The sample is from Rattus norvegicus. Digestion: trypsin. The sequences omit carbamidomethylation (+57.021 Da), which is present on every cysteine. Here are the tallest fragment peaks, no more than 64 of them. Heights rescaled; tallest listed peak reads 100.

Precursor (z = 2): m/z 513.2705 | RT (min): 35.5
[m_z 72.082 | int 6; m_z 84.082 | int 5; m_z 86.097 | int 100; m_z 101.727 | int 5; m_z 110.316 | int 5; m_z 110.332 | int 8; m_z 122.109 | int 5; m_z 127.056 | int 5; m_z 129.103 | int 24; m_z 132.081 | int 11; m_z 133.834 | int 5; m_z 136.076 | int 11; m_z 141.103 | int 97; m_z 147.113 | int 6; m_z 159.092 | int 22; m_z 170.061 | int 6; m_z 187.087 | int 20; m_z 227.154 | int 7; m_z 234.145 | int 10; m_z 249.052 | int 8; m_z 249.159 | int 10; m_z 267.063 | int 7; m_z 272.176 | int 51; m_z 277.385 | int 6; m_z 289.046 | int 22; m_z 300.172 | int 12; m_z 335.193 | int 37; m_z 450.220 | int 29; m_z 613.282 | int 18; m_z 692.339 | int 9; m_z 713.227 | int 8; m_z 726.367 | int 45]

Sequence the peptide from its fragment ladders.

The neutral mass is 1024.526 Da for the 2+ precursor at m/z 513.2705.

y ladder, starting at 19.018 for water plus a proton, read from the C-terminus:
y1 147.113: +128.095 = K
y2 234.145: +87.032 = S
y3 335.193: +101.048 = T
y4 450.220: +115.027 = D
y5 613.282: +163.062 = Y
y6 726.367: +113.085 = L/I
Subtracting the last y ion from MH+: 299.17 = a gap, perhaps L/I + W

Combined: <299.17>LYDTSK. These steps give only the mass of each gap. Read L as L or I.

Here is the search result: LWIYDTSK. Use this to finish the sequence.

299.17 = LW (calculated 299.163)
Total: 1024.523 Da calculated, 1024.526 Da from the precursor.

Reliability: 99%
Peaks accounted for: 147.113: y1 +K; 234.145: y2 +S; 335.193: y3 +T; 450.220: y4 +D; 613.282: y5 +Y; 726.367: y6 +I; 300.172: b2 +LW; 129.103: y1-H2O; 272.176: a2; 84.082: K-NH3 immonium; 86.097: L/I immonium; 136.076: Y immonium; 159.092: W immonium